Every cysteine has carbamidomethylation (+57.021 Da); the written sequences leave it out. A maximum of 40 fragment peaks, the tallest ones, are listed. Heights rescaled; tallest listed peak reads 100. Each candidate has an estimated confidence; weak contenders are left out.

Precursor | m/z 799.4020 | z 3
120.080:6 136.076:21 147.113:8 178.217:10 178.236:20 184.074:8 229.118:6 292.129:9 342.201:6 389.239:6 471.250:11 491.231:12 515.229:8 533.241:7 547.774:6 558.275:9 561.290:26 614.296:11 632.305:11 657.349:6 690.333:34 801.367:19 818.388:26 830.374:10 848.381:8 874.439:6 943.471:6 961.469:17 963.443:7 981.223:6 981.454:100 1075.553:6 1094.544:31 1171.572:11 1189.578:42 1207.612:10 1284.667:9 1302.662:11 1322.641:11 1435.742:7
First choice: SGTTWVSEILDLIYQEGDLEK - almost certain
Modifications: none
Precursor mass error: +2.0 ppm
Intensity explained: 85%
Cleavages seen: 13 of 20
Observed mass: 2395.184 Da
Peak assignments:
immonium Y 136.076
y1 147.113
int LD 229.118
int YQ 292.129
int ILD 342.201
y3 389.239
int EILD 471.250
y8(2+) 491.231
b5-H2O 515.229
b5 533.241
y9(2+) 547.774
y5 561.290
b6-H2O 614.296
b6 632.305
y6 690.333
y7-NH3 801.367
y7 818.388
b8-H2O 830.374
b8 848.381
y15-NH3(2+) 874.439
b9 961.469
y8-H2O 963.443
y8 981.454
y9 1094.544
b11-H2O 1171.572
b11 1189.578
y10 1207.612
b12 1302.662
y11 1322.641
y12 1435.742

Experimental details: The protease used was trypsin. Setup: Orbitrap Fusion Lumos, HCD.